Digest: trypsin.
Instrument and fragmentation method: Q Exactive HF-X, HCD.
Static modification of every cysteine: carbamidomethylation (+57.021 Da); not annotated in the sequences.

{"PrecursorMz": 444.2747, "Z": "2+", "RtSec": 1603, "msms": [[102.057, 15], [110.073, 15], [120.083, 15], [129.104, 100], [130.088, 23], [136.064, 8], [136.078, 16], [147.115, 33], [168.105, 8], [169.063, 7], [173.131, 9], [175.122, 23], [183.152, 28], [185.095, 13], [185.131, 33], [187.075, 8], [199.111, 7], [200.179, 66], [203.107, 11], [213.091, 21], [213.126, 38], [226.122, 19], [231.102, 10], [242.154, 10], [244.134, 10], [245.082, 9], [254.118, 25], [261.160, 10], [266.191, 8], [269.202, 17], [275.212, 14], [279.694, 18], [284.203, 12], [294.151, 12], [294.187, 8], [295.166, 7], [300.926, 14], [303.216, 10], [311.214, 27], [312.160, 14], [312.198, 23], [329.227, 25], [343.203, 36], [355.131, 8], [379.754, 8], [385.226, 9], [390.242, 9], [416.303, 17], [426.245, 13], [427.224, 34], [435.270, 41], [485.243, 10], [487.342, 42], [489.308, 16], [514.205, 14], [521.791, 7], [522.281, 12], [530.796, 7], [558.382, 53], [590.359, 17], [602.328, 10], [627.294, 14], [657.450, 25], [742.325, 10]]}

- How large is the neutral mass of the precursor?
  886.535 Da, which is the difference m/z − 1.00728 multiplied by 2.

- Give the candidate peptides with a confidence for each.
  ETVAALKR - 0.99

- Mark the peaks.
    102.06 a1
  175.12 y1
  203.11 a2
  213.09 b2-H2O
  231.10 b2
  242.15 int VAA
  279.69 y5²⁺
  303.22 y2
  312.16 b3-H2O
  329.23 y6²⁺
  343.20 int TVAA
  379.75 y7²⁺
  416.30 y3
  435.27 precursor-H2O²⁺
  487.34 y4
  558.38 y5
  657.45 y6

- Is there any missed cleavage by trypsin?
  1, C-terminal to K7.

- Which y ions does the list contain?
  y1, y2, y3, y4, y5, y6 and y7.